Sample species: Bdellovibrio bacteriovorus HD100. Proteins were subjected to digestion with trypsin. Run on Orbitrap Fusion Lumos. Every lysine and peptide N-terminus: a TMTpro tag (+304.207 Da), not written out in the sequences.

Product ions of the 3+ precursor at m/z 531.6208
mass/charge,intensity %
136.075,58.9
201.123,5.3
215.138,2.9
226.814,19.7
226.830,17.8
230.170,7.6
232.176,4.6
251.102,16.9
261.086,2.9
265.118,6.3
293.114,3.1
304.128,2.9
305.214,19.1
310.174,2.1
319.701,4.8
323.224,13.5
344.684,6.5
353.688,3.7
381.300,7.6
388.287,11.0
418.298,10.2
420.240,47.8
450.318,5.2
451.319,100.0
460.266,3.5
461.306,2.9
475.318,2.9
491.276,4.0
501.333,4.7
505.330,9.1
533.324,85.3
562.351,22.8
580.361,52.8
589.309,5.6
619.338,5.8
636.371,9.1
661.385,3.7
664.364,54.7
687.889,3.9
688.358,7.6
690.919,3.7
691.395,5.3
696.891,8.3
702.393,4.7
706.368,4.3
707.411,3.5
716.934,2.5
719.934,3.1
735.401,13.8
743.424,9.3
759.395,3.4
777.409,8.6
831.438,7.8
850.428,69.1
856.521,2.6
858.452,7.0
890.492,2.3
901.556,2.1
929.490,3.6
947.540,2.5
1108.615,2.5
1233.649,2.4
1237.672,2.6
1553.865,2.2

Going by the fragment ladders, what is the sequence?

Precursor neutral mass is 1591.841 Da (m/z 531.6208, charge state 3+).

y series read C-terminus first; origin at water plus a proton (19.018):
y1 451.319: +432.301 = K(+304.21)
y2 580.361: +129.042 = E
y3 743.424: +163.063 = Y
y4 858.452: +115.028 = D
y5 929.490: +71.038 = A
Last y -> MH+ (whole peptide): 663.36 = an unassigned stretch

b fragments, read from the N-terminus, starting with one proton (1.007):
b1 420.240: +419.233 = D with the terminal +304.21
b2 533.324: +113.084 = L/I
b3 664.364: +131.040 = M
b4 735.401: +71.037 = A
b5 850.428: +115.027 = D
Gap between the last b ion and the whole peptide (MH+, less water): 724.41 = an unassigned stretch

Peptide: DLMADYEK | calculated mass: 1591.841 Da. These steps cannot tell L from I.

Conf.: 99%
Matched peaks: {"136.075": "Imm-Y", "265.118": "internal-YE-CO", "293.114": "internal-YE", "305.214": "cleaved tag", "420.240": "b1", "451.319": "y1", "505.330": "a2", "533.324": "b2", "562.351": "y2-H2O", "580.361": "y2", "636.371": "a3", "664.364": "b3", "707.411": "a4", "735.401": "b4", "743.424": "y3", "850.428": "b5", "858.452": "y4", "929.490": "y5"}